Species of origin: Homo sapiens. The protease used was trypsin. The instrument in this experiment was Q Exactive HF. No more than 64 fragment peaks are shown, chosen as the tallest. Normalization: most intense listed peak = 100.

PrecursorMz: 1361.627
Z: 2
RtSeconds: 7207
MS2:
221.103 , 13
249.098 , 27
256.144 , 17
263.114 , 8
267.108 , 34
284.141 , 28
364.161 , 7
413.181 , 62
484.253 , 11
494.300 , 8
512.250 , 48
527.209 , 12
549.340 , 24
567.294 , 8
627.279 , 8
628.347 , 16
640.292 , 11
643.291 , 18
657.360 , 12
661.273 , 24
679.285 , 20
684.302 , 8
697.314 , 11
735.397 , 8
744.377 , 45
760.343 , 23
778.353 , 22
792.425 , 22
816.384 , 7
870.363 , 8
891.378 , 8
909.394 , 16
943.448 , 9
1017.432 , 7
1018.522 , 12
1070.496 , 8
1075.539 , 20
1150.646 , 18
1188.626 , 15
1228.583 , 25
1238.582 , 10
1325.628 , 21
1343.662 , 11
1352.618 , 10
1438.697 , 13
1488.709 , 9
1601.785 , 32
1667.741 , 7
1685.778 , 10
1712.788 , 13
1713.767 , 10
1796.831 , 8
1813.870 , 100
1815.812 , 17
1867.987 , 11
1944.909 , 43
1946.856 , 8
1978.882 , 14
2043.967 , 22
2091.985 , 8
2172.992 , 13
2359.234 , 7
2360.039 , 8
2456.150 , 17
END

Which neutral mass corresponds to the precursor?
The calculation (m/z − 1.00728) × 2 returns 2721.239 Da.

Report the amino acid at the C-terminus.
Lysine [K].

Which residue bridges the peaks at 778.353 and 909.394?
The spacing of 131.041 matches methionine (M), whose residue mass is 131.040.

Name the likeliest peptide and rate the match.
* EHPWEVMPDLYFYRDPEEIEK [very strong]

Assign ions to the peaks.
mz,ion
249.098,b_2-H2O
256.144,int(PW-CO)
267.108,b_2
284.141,int(PW)
364.161,b_3
413.181,int(PWE)
512.250,int(PWEV)
643.291,int(PWEVM)
661.273,b_5-H2O
679.285,b_5
744.377,y_6
760.343,b_6-H2O
778.353,b_6
891.378,b_7-H2O
909.394,b_7
1228.583,y_19^2
1325.628,y_10
1352.618,p-H2O^2
1488.709,y_11
1601.785,y_12
1796.831,y_14-NH3
1813.870,y_14
1944.909,y_15
1978.882,b_15
2043.967,y_16
2456.150,y_19